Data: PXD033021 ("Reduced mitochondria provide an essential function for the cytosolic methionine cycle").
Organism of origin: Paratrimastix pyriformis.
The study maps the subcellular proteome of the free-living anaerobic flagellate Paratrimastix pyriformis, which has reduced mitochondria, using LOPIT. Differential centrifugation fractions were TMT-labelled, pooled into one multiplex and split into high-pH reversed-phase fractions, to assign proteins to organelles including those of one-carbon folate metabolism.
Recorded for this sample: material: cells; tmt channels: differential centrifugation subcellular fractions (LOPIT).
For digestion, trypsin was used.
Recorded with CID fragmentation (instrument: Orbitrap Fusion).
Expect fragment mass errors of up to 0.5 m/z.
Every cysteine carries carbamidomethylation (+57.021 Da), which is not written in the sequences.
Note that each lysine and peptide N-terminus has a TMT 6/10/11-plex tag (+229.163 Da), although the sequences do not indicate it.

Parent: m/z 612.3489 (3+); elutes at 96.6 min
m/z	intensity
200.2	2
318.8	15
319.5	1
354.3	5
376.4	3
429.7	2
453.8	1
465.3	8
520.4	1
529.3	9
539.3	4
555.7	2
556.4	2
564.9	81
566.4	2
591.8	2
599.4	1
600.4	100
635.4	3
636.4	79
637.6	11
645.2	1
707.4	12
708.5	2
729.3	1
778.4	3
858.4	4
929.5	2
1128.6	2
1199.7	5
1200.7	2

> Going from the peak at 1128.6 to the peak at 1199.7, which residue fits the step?
A gap of 71.1 fits alanine (A), residue mass 71.0.

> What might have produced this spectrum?
- LVTDAEAQAAPYK, probability 0.99

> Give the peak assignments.
376.4 is y1; 539.3 is y2; 636.4 is y3; 318.8 is y3^2; 707.4 is y4; 354.3 is y4^2; 778.4 is y5; 858.4 is b6; 429.7 is b6^2; 929.5 is b7; 465.3 is b7^2; 529.3 is b8^2; 1128.6 is b9; 564.9 is b9^2; 1199.7 is b10; 600.4 is b10^2; 637.6 is y3 isotope; 708.5 is y4 isotope; 1200.7 is b10 isotope